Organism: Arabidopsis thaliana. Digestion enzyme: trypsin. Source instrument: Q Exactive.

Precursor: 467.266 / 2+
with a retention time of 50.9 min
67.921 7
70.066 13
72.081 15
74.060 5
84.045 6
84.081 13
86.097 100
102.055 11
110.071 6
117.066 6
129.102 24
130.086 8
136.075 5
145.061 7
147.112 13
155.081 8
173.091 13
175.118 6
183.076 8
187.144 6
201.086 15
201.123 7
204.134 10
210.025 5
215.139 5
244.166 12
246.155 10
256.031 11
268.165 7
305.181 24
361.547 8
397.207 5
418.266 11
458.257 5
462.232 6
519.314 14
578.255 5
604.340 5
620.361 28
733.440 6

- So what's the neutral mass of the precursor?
  Evaluating 2 × (m/z − 1.00728) gives 932.517 Da.

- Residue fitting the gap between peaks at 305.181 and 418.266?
  Peak-to-peak difference 113.085; matches leucine or isoleucine (L/I), residue mass 113.084.

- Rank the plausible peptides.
  EAITTITGK - secure, 99%

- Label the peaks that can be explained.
  74.060  T immonium
84.045  E-H2O immonium
84.081  K-NH3 immonium
86.097  L/I immonium
102.055  a1
129.102  y1-H2O
130.086  y1-NH3
147.112  y1
173.091  a2
183.076  b2-H2O
187.144  int IT-CO
201.086  b2
201.123  y4-NH3(2+)
204.134  y2
215.139  int IT
305.181  y3
397.207  b4-H2O
418.266  y4
458.257  precursor-H2O(2+)
519.314  y5
620.361  y6
733.440  y7